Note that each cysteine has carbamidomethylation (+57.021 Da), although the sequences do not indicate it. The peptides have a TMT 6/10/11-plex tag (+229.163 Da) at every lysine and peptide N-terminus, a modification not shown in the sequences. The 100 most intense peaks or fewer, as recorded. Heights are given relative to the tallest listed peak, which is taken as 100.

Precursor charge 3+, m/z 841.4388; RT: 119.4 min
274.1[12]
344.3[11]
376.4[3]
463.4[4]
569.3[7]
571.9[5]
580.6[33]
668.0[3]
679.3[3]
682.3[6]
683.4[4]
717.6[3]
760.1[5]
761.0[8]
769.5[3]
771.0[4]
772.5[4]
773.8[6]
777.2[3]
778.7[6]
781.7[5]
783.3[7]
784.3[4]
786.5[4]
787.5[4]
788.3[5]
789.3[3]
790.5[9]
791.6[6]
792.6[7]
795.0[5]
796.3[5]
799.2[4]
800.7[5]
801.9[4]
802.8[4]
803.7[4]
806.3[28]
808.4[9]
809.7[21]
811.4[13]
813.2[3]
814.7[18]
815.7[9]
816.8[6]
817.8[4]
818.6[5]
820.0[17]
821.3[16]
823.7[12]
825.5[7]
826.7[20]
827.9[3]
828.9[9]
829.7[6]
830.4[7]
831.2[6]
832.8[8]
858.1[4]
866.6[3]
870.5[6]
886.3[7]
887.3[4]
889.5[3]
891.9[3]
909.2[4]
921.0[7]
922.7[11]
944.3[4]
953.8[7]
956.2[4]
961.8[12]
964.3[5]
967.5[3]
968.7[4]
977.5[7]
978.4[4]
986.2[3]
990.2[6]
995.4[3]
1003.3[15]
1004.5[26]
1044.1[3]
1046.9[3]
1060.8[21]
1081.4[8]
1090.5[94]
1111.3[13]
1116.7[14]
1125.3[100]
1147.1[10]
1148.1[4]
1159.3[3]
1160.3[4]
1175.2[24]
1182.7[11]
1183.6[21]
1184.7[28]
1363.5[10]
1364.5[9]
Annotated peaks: 274.1 y2; 679.3 y5; 1003.3 y8; 790.5 y13 2+; 870.5 y14 2+; 921.0 y15 2+; 977.5 y16 2+; 1090.5 y18 2+; 344.3 b1; 569.3 b3; 783.3 b5; 1363.5 b10; 922.7 b14 2+; 1004.5 b15 2+; 1060.8 b16 2+; 1125.3 b17 2+; 580.6 y9 2+ or y14 3+; 784.3 b5 iso1; 1364.5 b10 iso1
Possible peptides:
* NPQITCTGFDRPNLYLEVR - 0.99
Modified residues: only the fixed ones
Chemical formula: C108[13C]4H177N30[15N]O33S
Monoisotopic mass: 2521.2950 Da
Error: -0.2 ppm
Bonds covered: 11 of 18
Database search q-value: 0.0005
Residues the ladder does not order: P2-Q3, T7-D10, P12-L14, V18-R19

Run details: Organism of origin: Homo sapiens. Conditions of this sample: run type: fraction series; material: hiPSC-derived pancreatic endocrine cells and adult pancreatic islets (mixed in TMT pool); extract: basic pH reversed-phase peptide fraction. For digestion, trypsin was used. Fragment spectra were generated by CID and measured on Orbitrap Fusion. MS2 resolution: low (0.5 m/z tolerance).